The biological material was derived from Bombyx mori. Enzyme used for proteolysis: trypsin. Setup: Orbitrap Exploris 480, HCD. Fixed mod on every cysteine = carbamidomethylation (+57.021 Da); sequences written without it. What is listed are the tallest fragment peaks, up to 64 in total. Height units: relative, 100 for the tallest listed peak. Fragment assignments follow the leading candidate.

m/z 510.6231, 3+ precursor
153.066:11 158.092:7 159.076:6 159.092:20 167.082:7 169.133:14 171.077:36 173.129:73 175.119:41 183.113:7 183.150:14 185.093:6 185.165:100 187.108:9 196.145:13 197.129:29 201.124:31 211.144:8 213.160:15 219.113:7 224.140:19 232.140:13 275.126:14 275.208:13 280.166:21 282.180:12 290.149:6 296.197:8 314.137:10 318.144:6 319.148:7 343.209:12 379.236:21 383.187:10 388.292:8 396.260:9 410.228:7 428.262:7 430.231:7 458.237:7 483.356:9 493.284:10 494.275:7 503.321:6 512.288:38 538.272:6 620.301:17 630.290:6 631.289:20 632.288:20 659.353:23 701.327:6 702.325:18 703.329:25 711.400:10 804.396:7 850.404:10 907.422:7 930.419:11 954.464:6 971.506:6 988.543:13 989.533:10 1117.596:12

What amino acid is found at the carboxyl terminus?
K, that is, lysine.

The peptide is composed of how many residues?
Number of residues: 13.

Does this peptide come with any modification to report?
No.

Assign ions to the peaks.
y2 (275.208), y3 (388.292), y4 (503.321), y8 (988.543), y9 (1117.596), y11^2+ (659.353), b2 (213.160), b3-H2O (282.180), a2 (185.165)

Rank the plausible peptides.
VISLENENKDLKK
Estimated confidence: confident, 99%